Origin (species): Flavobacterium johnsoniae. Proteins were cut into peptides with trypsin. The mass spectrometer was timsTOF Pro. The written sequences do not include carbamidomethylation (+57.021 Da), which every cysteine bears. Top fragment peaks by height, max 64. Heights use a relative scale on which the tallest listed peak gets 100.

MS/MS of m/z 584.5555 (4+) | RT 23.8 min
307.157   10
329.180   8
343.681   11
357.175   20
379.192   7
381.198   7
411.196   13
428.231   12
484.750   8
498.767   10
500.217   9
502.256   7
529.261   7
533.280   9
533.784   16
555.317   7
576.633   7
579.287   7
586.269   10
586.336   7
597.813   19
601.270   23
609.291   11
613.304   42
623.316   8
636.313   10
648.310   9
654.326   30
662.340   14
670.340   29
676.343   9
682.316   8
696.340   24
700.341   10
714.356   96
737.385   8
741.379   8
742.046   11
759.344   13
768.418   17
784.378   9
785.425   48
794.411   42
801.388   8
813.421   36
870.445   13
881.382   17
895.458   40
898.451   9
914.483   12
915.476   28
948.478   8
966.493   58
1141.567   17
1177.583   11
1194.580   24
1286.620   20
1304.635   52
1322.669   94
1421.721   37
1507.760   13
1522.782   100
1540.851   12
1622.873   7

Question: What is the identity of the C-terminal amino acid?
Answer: Lysine (K)

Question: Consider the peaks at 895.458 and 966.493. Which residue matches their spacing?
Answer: The peaks are 71.035 apart, matching alanine (A) with residue mass 71.037.

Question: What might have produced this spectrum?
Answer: INRNDTVTVQEVATGKTETMK - high

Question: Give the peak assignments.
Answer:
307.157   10 [b5^2]
329.180   8 [TVQ internal]
343.681   11 [none]
357.175   20 [VQE internal]
379.192   7 [none]
381.198   7 [none]
411.196   13 [none]
428.231   12 [none]
484.750   8 [none]
498.767   10 [b9-NH3^2]
500.217   9 [none]
502.256   7 [none]
529.261   7 [none]
533.280   9 [y10^2]
533.784   16 [none]
555.317   7 [none]
576.633   7 [none]
579.287   7 [none]
586.269   10 [none]
586.336   7 [none]
597.813   19 [y11^2]
601.270   23 [none]
609.291   11 [y5]
613.304   42 [b5]
623.316   8 [none]
636.313   10 [none]
648.310   9 [none]
654.326   30 [none]
662.340   14 [none]
670.340   29 [none]
676.343   9 [b12-H2O^2]
682.316   8 [none]
696.340   24 [b6-H2O]
700.341   10 [none]
714.356   96 [b6]
737.385   8 [y6]
741.379   8 [y20^3]
742.046   11 [none]
759.344   13 [none]
768.418   17 [none]
784.378   9 [none]
785.425   48 [a7]
794.411   42 [y7]
801.388   8 [none]
813.421   36 [b7]
870.445   13 [none]
881.382   17 [none]
895.458   40 [y8]
898.451   9 [none]
914.483   12 [b8]
915.476   28 [none]
948.478   8 [y9-H2O]
966.493   58 [y9]
1141.567   17 [none]
1177.583   11 [y11-NH3]
1194.580   24 [none]
1286.620   20 [none]
1304.635   52 [y12-H2O]
1322.669   94 [y12]
1421.721   37 [y13]
1507.760   13 [none]
1522.782   100 [y14]
1540.851   12 [none]
1622.873   7 [none]

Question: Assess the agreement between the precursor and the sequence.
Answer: The theoretical value, m/z 584.5535, yields a relative error of +3.4 ppm.

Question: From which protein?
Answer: Protein translocase subunit SecA (secA, A0A1M5JL05), residues 1077 to 1097.

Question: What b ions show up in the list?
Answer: b5, b6, b7 and b8.